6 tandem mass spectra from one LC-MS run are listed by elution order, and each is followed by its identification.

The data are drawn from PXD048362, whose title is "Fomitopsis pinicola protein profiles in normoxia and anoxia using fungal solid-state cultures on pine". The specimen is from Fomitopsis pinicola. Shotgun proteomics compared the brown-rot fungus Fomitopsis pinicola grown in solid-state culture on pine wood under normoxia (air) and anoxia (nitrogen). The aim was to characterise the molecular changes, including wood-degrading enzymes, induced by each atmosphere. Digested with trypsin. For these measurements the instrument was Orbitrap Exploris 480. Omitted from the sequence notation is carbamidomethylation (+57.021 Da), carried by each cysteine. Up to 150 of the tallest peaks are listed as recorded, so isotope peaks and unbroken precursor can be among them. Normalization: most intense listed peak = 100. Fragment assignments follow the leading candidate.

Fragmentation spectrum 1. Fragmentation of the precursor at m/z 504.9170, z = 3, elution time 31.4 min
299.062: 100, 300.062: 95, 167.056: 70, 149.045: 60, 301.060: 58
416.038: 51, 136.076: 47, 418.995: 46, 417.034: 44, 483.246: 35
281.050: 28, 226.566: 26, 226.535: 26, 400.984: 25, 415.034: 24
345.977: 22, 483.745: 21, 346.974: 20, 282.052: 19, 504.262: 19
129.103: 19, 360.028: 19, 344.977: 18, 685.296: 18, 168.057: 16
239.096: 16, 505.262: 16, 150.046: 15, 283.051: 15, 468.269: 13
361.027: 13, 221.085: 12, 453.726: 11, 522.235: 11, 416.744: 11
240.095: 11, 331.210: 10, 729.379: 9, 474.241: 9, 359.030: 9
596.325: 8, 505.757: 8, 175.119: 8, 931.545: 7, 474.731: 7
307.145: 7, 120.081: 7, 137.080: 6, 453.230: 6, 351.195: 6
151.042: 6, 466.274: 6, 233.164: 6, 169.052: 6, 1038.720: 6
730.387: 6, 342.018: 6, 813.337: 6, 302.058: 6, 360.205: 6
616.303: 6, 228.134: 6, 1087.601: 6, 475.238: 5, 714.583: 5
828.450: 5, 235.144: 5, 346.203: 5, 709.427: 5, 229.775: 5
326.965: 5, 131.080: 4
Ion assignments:
| m/z | ion |
|---|---|
| 307.145 | y2 |
| 522.235 | y4 |
| 685.296 | y5 |
| 616.303 | b6 |
| 729.379 | b7 |
| 828.450 | b8 |
| 129.103 | y1-H2O |
| 131.080 | a2 |
| 136.076 | imm(Y) |
| 137.080 | imm(Y) M+1 |
| 730.387 | b7 M+1 |
Possible sequences:
1. TGDVKDLVYTNCK 0.90
Mods: only the fixed ones; Monoisotopic mass: 1511.7290 Da; Matched intensity: 11%; Residues the ladder does not order: T1-D6, T10-N11, C12-K13

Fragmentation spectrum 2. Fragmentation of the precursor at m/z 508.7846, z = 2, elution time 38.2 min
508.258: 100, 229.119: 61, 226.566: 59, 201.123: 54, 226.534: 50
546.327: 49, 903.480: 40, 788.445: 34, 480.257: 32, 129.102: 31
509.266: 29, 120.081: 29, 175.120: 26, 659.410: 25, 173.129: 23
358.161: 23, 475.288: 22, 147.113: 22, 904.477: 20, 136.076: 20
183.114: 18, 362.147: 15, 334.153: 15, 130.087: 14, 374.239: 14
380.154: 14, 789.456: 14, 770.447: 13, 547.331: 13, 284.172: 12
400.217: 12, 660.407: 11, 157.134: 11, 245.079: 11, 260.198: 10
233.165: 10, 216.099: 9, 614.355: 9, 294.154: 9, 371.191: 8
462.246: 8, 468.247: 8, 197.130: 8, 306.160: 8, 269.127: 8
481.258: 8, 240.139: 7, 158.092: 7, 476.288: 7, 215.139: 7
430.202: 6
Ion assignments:
| m/z | ion |
|---|---|
| 147.113 | y1 |
| 260.198 | y2 |
| 374.239 | y3 |
| 475.288 | y4 |
| 546.327 | y5 |
| 659.410 | y6 |
| 788.445 | y7 |
| 903.480 | y8 |
| 229.119 | b2 |
| 358.161 | b3 |
| 129.102 | y1-H2O |
| 130.087 | y1-NH3 |
| 770.447 | y7-H2O |
| 201.123 | a2 |
| 216.099 | TN internal |
| 245.079 | DE internal |
| 400.217 | LATN internal |
| 476.288 | y4 M+1 |
| 547.331 | y5 M+1 |
| 660.407 | y6 M+1 |
| 789.456 | y7 M+1 |
| 904.477 | y8 M+1 |
Possible sequences:
1. LDELATNLK 0.99
Mods: none; Monoisotopic mass: 1015.5550 Da; Matched intensity: 48%; From protein: MICOS complex subunit MIC60 (FOMPIDRAFT_1023149, S8EEK0); Residues the ladder does not order: none

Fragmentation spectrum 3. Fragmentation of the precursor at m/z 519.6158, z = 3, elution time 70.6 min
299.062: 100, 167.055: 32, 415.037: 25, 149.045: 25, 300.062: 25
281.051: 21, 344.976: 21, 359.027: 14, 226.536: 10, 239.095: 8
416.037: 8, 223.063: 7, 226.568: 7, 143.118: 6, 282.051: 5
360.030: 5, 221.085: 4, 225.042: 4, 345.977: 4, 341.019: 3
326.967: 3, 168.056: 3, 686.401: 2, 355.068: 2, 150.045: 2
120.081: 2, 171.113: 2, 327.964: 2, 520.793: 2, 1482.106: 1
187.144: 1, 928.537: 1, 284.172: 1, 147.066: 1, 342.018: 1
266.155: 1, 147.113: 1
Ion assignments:
| m/z | ion |
|---|---|
| 147.113 | y1 |
| 284.172 | y2 |
| 686.401 | y6 |
| 171.113 | b2 |
| 143.118 | a2 |
| 120.081 | imm(F) |
Possible sequences:
1. GLLTDEELGFVVHK 0.90
Mods: none; Monoisotopic mass: 1555.8246 Da; Matched intensity: 4%; From protein: MMS19 nucleotide excision repair protein (FOMPIDRAFT_1142982, S8EEL9); Residues the ladder does not order: G1-L2, L3-L8, G9-V12

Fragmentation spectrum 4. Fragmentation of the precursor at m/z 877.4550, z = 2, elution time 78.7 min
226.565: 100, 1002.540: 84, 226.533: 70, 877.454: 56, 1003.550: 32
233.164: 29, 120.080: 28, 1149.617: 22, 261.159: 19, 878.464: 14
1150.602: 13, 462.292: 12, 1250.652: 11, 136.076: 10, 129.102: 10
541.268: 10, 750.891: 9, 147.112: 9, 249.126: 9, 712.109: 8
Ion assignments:
| m/z | ion |
|---|---|
| 147.112 | y1 |
| 462.292 | y4 |
| 1002.540 | y9 |
| 1149.617 | y10 |
| 1250.652 | y11 |
| 261.159 | b2 |
| 129.102 | y1-H2O |
| 233.164 | a2 |
| 877.454 | p++ |
| 120.080 | imm(F) |
| 1003.550 | y9 M+1 |
Possible sequences:
1. LFENTFPNTLDTTIK 0.90
Mods: none; Monoisotopic mass: 1752.8934 Da; Matched intensity: 56%; Residues the ladder does not order: L1-F2, E3-N4, P7-D11, T12-I14

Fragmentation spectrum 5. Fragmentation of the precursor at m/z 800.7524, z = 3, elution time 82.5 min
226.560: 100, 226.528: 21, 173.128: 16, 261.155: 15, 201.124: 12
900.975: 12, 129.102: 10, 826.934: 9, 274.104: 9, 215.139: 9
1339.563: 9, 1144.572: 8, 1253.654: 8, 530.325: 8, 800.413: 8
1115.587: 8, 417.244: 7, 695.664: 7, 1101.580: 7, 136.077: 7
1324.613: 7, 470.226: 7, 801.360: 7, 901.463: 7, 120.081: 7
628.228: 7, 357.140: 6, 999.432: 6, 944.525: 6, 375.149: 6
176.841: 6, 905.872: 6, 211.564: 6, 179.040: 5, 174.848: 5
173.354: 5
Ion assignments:
| m/z | ion |
|---|---|
| 261.155 | y2 |
| 417.244 | y4 |
| 530.325 | y5 |
| 1115.587 | y11 |
| 826.934 | y16++ |
| 201.124 | b2 |
| 129.102 | y1-H2O |
| 470.226 | b5-H2O |
| 173.128 | a2 |
| 274.104 | SGE internal |
| 375.149 | SGET internal |
| 120.081 | imm(F) |
Possible sequences:
1. ISGETIFVTAEHEATNGIIGVNK 0.90
Mods: none; Monoisotopic mass: 2399.2333 Da; Matched intensity: 29%; Residues the ladder does not order: I1-S2, G3-F7, V8-H12, E13-I18, G20-V21, N22-K23

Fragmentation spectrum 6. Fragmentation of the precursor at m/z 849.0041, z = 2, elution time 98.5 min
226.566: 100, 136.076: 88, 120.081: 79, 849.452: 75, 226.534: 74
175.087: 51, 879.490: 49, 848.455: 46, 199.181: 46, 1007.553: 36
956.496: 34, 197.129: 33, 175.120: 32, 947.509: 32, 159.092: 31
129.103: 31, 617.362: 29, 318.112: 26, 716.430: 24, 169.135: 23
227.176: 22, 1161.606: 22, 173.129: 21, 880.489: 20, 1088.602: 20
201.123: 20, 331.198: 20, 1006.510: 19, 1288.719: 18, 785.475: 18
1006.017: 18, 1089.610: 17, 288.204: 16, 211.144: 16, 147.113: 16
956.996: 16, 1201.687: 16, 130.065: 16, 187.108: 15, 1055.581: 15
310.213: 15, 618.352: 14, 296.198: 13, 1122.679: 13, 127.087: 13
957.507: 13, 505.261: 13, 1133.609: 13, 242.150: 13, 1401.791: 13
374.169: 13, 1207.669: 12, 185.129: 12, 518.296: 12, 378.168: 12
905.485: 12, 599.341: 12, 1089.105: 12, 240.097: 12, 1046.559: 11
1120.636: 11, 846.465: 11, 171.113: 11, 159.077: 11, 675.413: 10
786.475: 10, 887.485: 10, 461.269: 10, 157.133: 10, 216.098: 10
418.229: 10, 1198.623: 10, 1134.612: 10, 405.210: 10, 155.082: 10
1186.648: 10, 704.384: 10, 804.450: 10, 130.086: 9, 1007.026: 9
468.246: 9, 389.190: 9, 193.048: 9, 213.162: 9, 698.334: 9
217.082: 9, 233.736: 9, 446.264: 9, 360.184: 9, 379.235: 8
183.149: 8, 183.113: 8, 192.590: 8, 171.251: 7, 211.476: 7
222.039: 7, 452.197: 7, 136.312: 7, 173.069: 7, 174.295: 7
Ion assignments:
| m/z | ion |
|---|---|
| 147.113 | y1 |
| 461.269 | y5 |
| 675.413 | y7 |
| 1088.602 | y11 |
| 1201.687 | y12 |
| 1288.719 | y13 |
| 1401.791 | y14 |
| 197.129 | b2 |
| 296.198 | b3 |
| 129.103 | y1-H2O |
| 130.086 | y1-NH3 |
| 169.135 | a2 |
| 159.092 | imm(W) |
| 1089.610 | y11 M+1 |
Possible sequences:
1. VPVLSLGGWLTIGGTVK 0.90
Mods: none; Monoisotopic mass: 1695.9923 Da; Matched intensity: 14%; From protein: NADP-dependent oxidoreductase domain-containing protein (FOMPIDRAFT_1021762, S8G2E3); Residues the ladder does not order: V1-P2, G7-L10, T11-I12, G13-V16